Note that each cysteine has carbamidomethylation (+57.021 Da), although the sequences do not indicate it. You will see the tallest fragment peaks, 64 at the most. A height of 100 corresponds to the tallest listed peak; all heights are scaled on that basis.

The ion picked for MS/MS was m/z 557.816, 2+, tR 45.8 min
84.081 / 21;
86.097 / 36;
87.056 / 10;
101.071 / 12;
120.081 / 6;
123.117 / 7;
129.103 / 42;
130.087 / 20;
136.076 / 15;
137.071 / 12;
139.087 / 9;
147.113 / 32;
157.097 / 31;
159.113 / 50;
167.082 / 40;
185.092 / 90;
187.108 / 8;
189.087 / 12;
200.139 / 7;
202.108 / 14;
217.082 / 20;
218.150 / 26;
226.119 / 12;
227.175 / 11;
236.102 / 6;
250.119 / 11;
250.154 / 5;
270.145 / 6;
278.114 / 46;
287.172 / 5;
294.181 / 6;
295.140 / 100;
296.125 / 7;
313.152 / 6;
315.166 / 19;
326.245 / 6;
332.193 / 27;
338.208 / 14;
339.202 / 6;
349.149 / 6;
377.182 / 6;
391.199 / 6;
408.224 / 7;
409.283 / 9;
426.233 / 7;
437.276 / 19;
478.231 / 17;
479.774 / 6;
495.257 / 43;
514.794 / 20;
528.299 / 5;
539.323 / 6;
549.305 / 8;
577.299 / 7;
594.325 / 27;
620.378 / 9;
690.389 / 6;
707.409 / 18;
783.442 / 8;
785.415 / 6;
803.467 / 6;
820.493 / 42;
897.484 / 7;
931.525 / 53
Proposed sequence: S[Dehydrated]PQLLVYNAK
Confidence in the match: fairly confident
Monoisotopic mass: 1113.6182 Da; Bond coverage: 8 of 9; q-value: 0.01; Residues the ladder does not order: S1-P2
Annotated peaks: 84.081 imm. K-NH3, 86.097 imm. L/I, 87.056 imm. N, 101.071 imm. Q, 129.103 y1-H2O, 130.087 y1-NH3, 136.076 imm. Y, 139.087 a2, 147.113 y1, 167.082 b2, 200.139 y2-H2O, 218.150 y2, 226.119 int(PQ), 227.175 int(LL), 278.114 b3-NH3, 295.140 b3, 315.166 y3-NH3, 326.245 int(LLV), 332.193 y3, 339.202 int(PQL), 349.149 int(YNA), 377.182 int(VYN), 391.199 b4-NH3, 408.224 b4, 478.231 y4-NH3, 495.257 y4, 514.794 y9-NH3^2+, 549.305 precursor-NH3^2+, 577.299 y5-NH3, 594.325 y5, 620.378 b6, 690.389 y6-NH3, 707.409 y6, 783.442 b7, 803.467 y7-NH3, 820.493 y7, 897.484 b8, 931.525 y8-NH3

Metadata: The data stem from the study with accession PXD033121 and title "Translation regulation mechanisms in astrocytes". Species of origin: Mus musculus. The digestion used trypsin. Acquisition details: instrument Q Exactive HF, fragmentation HCD.